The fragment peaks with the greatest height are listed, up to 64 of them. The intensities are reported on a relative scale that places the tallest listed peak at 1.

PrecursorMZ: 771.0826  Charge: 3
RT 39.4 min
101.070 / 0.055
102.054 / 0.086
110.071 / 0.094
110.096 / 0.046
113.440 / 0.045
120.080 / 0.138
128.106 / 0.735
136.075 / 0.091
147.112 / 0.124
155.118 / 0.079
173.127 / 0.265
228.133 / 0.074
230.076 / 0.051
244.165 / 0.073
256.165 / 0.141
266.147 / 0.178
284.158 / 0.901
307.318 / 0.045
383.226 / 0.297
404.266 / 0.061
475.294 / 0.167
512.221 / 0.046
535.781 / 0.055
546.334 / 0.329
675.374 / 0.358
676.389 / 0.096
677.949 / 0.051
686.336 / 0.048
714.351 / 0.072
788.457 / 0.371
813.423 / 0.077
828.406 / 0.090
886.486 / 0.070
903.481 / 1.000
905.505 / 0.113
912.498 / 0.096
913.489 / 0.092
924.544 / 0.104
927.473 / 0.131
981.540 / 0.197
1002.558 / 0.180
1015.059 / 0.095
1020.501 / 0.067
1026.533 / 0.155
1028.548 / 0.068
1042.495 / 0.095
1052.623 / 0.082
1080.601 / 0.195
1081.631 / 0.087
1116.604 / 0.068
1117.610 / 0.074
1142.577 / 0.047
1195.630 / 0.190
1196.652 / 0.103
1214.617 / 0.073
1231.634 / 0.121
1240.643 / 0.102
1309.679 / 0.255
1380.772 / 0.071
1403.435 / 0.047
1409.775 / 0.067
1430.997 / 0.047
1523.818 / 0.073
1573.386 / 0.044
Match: [+42.0106]-LQVVGRAGTGVDNVDLEAATRK 99%
Modified residues: acetylation on the N-terminus
Elemental formula: C97H167N31O34
Calculated monoisotopic mass: 2310.2292 Da
Precursor mass error: -1.4 ppm
Bond coverage: 13 of 21
Species: Homo sapiens
Observed mass: 2310.226 Da
Peak annotations:
| m/z | ion |
|---|---|
| 101.070 | imm Q |
| 102.054 | imm E |
| 128.106 | a1 |
| 147.112 | y1 |
| 228.133 | internal-QV |
| 230.076 | internal-DN |
| 256.165 | a2 |
| 266.147 | b2-H2O |
| 284.158 | b2 |
| 383.226 | b3 |
| 404.266 | y3 |
| 475.294 | y4 |
| 546.334 | y5 |
| 675.374 | y6 |
| 788.457 | y7 |
| 903.481 | y8 |
| 981.540 | b10 |
| 1002.558 | y9 |
| 1080.601 | b11 |
| 1116.604 | y10 |
| 1117.610 | y10+i |
| 1195.630 | b12 |
| 1214.617 | y11-NH3 |
| 1231.634 | y11 |
| 1309.679 | b13 |

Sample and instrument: Sample origin: Homo sapiens. The proteins underwent trypsin digestion. These are HCD spectra.